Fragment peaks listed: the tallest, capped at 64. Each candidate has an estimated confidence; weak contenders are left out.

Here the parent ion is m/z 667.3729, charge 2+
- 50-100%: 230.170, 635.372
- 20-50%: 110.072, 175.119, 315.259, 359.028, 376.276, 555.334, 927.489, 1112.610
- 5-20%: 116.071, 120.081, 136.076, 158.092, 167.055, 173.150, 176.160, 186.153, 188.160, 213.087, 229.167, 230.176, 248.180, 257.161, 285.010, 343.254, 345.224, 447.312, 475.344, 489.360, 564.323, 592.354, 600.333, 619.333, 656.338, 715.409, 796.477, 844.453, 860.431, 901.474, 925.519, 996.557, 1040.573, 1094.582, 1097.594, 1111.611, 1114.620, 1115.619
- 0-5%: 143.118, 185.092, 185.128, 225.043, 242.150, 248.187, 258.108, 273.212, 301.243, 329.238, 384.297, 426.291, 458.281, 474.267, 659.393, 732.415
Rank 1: [+229.1629]-LM[+15.9949]ELQEAVR (99%)
Mods: a TMT 6/10/11-plex tag on the N-terminus and oxidation on M2
Formula: C54[13C]4H101N14[15N]O18S
Calculated monoisotopic mass: 1332.7274 Da
Share of listed intensity explained: 53%
Cleavages seen: 7 of 8
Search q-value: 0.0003
Neutral mass: 1332.731 Da
Residues the ladder does not order: A7-V8
Peaks accounted for: 158.092 = y(1)-NH3; 175.119 = y(1); 230.170 = tag ion; 257.161 = y(2)-NH3; 315.259 = a(1); 343.254 = b(1); 345.224 = y(3); 426.291 = b(2)-CH4SO; 474.267 = y(4); 555.334 = b(3)-CH4SO; 619.333 = b(3); 635.372 = p-CH4SO²⁺; 715.409 = y(6); 732.415 = b(4); 796.477 = b(5)-CH4SO; 844.453 = y(7); 925.519 = b(6)-CH4SO; 927.489 = y(8)-CH4SO; 996.557 = b(7)-CH4SO

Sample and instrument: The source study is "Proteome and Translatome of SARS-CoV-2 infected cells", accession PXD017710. Sample organism: Homo sapiens. Sample details: run type: fraction series; material: cells; fraction: 4. Cleavage enzyme: trypsin. Fragmentation: HCD; instrument: Q Exactive HF.